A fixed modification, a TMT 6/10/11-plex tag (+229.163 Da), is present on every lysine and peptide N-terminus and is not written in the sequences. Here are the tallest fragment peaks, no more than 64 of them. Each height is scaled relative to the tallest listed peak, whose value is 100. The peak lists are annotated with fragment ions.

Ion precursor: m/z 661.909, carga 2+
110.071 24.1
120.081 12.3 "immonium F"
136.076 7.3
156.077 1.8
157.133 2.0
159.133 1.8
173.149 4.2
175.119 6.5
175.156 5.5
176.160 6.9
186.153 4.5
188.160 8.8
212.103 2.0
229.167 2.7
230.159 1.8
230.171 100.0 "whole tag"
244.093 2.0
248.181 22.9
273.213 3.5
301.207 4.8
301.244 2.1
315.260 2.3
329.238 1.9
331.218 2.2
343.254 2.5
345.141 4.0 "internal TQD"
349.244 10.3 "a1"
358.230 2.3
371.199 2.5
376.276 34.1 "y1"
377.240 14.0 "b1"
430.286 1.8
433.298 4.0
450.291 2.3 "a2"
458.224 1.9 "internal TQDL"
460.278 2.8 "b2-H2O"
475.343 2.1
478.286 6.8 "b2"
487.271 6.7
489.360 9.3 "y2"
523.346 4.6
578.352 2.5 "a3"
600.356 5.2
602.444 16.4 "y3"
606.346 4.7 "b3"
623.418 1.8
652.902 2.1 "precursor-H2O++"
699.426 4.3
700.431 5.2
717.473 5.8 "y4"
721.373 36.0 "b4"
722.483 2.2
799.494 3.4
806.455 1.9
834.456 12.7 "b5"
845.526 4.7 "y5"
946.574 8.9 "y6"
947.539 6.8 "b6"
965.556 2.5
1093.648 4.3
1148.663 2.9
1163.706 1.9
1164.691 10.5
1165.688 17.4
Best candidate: FTQDLLK
Confidence in the match: near certain
Alternative assignments: none in contention
Elemental formula: C56[13C]8H105N11[15N]2O16; Calculated monoisotopic mass: 1321.8011 Da; Matched intensity: 59%; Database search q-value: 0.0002; Protein: Meiosis regulator and mRNA stability factor 1 (MARF1, Q9Y4F3); Residues: 1179-1185; Protein's organism: Homo sapiens; Neutral mass: 1321.803 Da

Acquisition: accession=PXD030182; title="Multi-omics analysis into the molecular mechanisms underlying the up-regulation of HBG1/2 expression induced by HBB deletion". The sample was prepared from Homo sapiens. Sample conditions: strain: HUDEP2; material: cells; mixed conditions: wild type and HBB knockout. The sample was digested using trypsin. Instrument: LTQ Orbitrap; fragmentation: HCD.